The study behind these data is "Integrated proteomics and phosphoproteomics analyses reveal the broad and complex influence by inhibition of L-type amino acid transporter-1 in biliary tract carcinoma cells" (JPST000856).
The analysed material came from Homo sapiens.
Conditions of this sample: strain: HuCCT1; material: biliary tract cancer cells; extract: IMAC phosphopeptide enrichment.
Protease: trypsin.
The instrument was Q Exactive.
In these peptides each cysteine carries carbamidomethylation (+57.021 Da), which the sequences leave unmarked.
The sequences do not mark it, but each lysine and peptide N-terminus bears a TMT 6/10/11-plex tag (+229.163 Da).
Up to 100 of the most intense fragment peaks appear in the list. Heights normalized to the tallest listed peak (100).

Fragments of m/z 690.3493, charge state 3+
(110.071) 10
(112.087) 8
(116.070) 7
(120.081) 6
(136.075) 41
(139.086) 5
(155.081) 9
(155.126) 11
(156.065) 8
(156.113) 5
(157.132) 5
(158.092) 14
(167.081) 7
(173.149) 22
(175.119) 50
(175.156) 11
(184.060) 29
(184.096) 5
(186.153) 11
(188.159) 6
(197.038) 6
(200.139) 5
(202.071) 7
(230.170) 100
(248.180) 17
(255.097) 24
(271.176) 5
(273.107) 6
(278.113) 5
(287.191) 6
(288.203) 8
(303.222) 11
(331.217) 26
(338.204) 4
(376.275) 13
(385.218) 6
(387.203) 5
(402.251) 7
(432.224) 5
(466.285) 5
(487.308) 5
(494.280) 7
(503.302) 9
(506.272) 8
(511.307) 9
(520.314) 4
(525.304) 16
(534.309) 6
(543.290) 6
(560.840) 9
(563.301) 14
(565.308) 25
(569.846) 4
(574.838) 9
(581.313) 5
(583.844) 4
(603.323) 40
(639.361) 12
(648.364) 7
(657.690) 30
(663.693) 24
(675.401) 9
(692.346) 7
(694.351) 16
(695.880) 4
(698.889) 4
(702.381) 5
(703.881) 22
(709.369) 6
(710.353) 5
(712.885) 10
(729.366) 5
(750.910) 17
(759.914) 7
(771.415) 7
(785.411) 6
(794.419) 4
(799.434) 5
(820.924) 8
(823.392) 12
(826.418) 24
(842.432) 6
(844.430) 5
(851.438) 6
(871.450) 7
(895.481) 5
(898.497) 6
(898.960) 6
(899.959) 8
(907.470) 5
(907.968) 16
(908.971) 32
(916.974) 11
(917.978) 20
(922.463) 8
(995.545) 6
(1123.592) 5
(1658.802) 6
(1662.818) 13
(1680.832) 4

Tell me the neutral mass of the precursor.
It is 2068.026 Da, since (m/z − 1.00728) × 3 gives that value.

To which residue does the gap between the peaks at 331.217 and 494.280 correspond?
The gap amounts to 163.063; the matching residue is tyrosine (Y) at residue mass 163.063.

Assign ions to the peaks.
- 175.12: y1+
- 288.20: y2+
- 565.31: y4+
- 694.35: y5+
- 823.39: y6+
- 922.46: y7+
- 331.22: b1+
- 494.28: b2+
- 158.09: y1-NH3+
- 271.18: y2-NH3+
- 385.22: y3-NH3+
- 695.88: y9-H2O++
- 820.92: y11-H3PO4++
- 563.30: b3-H3PO4+
- 692.35: b4-H3PO4+
- 525.30: b5-H3PO4++
- 574.84: b6-H3PO4++
- 639.36: b7-H3PO4++
- 703.88: b8-H3PO4++
- 785.41: b9-H3PO4++
- 842.43: b10-H3PO4++
- 303.22: a1+
- 466.29: a2+
- 657.69: p-H3PO4+++
- 112.09: Imm-R-NH3
- 136.08: Imm-Y
- 230.17: intact tag

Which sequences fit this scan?
TYS[Phospho]EKVEEYNLR
Confidence: 99%

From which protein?
MARVEL domain-containing protein 2 (MARVELD2, Q8N4S9), residues 171 to 182.

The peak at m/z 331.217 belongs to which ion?
The peak at m/z 331.217 comes from b1+, that is, the first residue (T), charge 1+.